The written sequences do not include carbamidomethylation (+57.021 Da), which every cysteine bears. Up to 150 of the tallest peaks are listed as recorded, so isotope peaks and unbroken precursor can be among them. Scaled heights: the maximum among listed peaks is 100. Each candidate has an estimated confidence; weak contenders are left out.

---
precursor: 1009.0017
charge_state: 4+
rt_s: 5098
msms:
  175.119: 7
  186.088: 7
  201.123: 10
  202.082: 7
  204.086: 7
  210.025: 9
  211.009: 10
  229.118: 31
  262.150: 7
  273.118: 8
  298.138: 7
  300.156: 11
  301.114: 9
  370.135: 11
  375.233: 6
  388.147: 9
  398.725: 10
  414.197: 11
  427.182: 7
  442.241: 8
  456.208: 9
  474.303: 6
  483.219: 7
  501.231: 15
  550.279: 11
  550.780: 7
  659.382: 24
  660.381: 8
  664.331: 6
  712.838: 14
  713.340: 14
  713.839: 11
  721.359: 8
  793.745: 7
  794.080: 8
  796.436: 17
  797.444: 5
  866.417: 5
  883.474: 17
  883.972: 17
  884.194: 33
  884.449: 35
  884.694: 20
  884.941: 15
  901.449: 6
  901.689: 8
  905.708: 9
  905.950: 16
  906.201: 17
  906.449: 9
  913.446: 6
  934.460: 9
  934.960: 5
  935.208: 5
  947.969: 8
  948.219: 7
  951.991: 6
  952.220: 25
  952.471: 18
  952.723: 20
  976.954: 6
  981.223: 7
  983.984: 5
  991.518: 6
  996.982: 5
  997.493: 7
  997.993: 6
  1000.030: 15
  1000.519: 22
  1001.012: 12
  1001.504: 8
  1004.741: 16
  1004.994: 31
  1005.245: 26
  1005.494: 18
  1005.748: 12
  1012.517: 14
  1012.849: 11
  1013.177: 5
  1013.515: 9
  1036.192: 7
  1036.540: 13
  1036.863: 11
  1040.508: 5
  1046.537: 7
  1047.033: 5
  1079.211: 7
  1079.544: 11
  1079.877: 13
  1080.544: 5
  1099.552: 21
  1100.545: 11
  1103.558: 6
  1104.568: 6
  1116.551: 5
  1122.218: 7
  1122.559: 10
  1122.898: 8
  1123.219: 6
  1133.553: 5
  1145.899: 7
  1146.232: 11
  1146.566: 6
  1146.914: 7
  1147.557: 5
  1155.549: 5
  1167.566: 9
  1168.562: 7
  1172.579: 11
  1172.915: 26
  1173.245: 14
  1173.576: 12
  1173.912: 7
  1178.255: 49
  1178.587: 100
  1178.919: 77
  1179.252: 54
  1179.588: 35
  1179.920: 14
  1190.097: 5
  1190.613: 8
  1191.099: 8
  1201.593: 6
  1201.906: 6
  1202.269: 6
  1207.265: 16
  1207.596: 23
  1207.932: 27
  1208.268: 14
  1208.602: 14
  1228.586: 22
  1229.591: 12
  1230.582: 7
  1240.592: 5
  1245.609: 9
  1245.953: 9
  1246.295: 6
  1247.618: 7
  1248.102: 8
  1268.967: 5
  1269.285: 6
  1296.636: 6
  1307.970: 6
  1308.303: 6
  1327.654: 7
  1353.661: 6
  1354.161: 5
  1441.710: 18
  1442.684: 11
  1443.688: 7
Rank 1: IDANSPAEEAGLKENDRIVEVNNVNIESESHGQVISR - 99%
Modified residues: none
Share of listed intensity explained: 52%
Cleavages seen: 21 of 36
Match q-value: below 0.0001
Stretches of unproven order: I1-D2, A10-K13, E14-N15, R17-I26, G32-Q33
Peak labels: 175.119 [y(1)], 186.088 [internal AN], 201.123 [a(2)], 202.082 [internal NS], 229.118 [b(2)], 262.150 [y(2)], 273.118 [internal ANS], 298.138 [internal PAE], 300.156 [b(3)], 301.114 [internal DAN], 375.233 [y(3)], 388.147 [internal DANS], 398.725 [y(7)++], 414.197 [b(4)], 427.182 [internal PAEE], 442.241 [y(8)++], 474.303 [y(4)], 483.219 [b(5)-H2O], 501.231 [b(5)], 550.279 [y(10)++], 550.780 [y(10)++ M+1], 659.382 [y(6)], 660.381 [y(6) M+1], 793.745 [y(21)+++], 794.080 [y(21)+++ M+1], 796.436 [y(7)], 797.444 [y(7) M+1], 883.474 [y(8)], 996.982 [y(18)-H2O++], 997.493 [y(18)-NH3++], 997.993 [y(18)-NH3++ M+1], 1004.741 [p-NH3++++], 1004.994 [p-NH3++++ M+1], 1005.245 [p-NH3++++ M+2], 1005.494 [p-NH3++++ M+3], 1012.517 [y(9)], 1013.515 [y(9) M+1], 1036.192 [y(28)+++], 1046.537 [y(19)-H2O++], 1047.033 [y(19)-H2O++ M+1], 1079.211 [y(29)+++], 1079.544 [y(29)+++ M+1], 1079.877 [y(29)+++ M+2], 1099.552 [y(10)], 1103.558 [y(20)-NH3++], 1122.218 [y(30)+++], 1122.559 [y(30)+++ M+1], 1122.898 [y(30)+++ M+2], 1145.899 [y(31)+++], 1146.232 [y(31)+++ M+1], 1146.566 [y(31)+++ M+2], 1178.255 [y(32)+++], 1178.587 [y(32)+++ M+1], 1178.919 [y(32)+++ M+2], 1179.252 [y(32)+++ M+3], 1207.265 [y(33)+++], 1207.596 [y(33)+++ M+1], 1207.932 [y(33)+++ M+2], 1208.268 [y(33)+++ M+3], 1228.586 [y(11)], 1229.591 [y(11) M+1], 1247.618 [y(22)++], 1268.967 [y(35)+++], 1296.636 [b(13)]

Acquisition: This one is from Dreissena rostriformis bugensis. The sample: material: digestive gland. The proteins underwent trypsin digestion. Instrument used: Q Exactive HF-X.